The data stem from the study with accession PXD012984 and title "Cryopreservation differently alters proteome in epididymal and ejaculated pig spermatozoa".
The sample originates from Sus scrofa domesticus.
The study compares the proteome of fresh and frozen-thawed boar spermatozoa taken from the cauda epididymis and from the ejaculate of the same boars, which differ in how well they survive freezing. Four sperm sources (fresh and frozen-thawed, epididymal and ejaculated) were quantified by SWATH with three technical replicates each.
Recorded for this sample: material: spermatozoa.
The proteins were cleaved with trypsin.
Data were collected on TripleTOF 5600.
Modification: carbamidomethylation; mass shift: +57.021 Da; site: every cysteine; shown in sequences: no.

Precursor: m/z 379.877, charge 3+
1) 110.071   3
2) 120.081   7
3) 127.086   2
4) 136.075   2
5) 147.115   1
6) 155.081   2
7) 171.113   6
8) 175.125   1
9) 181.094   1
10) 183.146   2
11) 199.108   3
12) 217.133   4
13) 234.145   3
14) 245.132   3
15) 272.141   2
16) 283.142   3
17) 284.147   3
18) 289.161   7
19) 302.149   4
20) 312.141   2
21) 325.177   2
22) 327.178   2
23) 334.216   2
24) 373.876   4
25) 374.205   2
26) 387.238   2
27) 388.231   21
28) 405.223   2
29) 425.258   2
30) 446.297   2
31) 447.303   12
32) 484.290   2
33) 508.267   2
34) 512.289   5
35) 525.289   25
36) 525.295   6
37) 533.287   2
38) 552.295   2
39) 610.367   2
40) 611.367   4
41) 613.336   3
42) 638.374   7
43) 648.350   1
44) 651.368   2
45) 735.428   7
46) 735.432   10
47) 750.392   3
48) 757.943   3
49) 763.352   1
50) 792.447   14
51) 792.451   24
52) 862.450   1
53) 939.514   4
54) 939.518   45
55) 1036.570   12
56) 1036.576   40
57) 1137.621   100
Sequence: TPFGPIHVNR - 0.99
Chemical formula: C52H80N16O13 | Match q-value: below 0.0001 | Neutral mass: 1136.609 Da | Stretches of unproven order: N9-R10
Matched peaks:
1) 110.071   3 H immonium
2) 120.081   7 F immonium
3) 127.086   2 n/a
4) 136.075   2 n/a
5) 147.115   1 n/a
6) 155.081   2 n/a
7) 171.113   6 a2
8) 175.125   1 n/a
9) 181.094   1 b2-H2O
10) 183.146   2 n/a
11) 199.108   3 b2
12) 217.133   4 n/a
13) 234.145   3 n/a
14) 245.132   3 n/a
15) 272.141   2 n/a
16) 283.142   3 n/a
17) 284.147   3 n/a
18) 289.161   7 y2
19) 302.149   4 internal PFG
20) 312.141   2 n/a
21) 325.177   2 n/a
22) 327.178   2 n/a
23) 334.216   2 n/a
24) 373.876   4 p-H2O 3+
25) 374.205   2 p-NH3 3+
26) 387.238   2 n/a
27) 388.231   21 y3
28) 405.223   2 internal GPIH
29) 425.258   2 n/a
30) 446.297   2 n/a
31) 447.303   12 n/a
32) 484.290   2 n/a
33) 508.267   2 y4-NH3
34) 512.289   5 internal PFGPI
35) 525.289   25 y4
36) 525.295   6 n/a
37) 533.287   2 n/a
38) 552.295   2 n/a
39) 610.367   2 n/a
40) 611.367   4 n/a
41) 613.336   3 b6
42) 638.374   7 y5
43) 648.350   1 n/a
44) 651.368   2 n/a
45) 735.428   7 y6
46) 735.432   10 n/a
47) 750.392   3 b7
48) 757.943   3 n/a
49) 763.352   1 n/a
50) 792.447   14 y7
51) 792.451   24 n/a
52) 862.450   1 n/a
53) 939.514   4 y8
54) 939.518   45 n/a
55) 1036.570   12 y9
56) 1036.576   40 n/a
57) 1137.621   100 p